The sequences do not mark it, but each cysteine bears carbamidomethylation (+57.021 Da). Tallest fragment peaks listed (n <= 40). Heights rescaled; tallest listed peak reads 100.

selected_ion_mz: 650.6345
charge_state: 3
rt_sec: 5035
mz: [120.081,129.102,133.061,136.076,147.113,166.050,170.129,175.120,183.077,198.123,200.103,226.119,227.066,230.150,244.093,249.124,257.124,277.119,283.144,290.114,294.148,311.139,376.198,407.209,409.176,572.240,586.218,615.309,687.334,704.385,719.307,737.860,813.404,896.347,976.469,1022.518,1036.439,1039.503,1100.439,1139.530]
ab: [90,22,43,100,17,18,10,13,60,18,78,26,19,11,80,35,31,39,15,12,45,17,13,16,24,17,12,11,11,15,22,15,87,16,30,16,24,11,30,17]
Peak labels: y1+ at 175.120; y5+ at 615.309; y7+ at 813.404; y7++ at 407.209; y8+ at 976.469; y9+ at 1139.530; b2+ at 244.093; b2-NH3+ at 227.066; imm. F at 120.081; imm. Y at 136.076
Proposed sequence: DQIGSYFYYPTTAMHR
Conf.: 90%
Modified residues: none; Calculated monoisotopic mass: 1948.8778 Da; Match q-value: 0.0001; Observed mass: 1948.882 Da; Residues whose order the peaks leave open: D1-Q2, I3-F7, P10-T11, T12-H15

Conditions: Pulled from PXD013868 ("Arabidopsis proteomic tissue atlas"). The sample was prepared from Arabidopsis thaliana. Proteolytic enzyme: trypsin. Instrument = Q Exactive HF; fragmentation = HCD.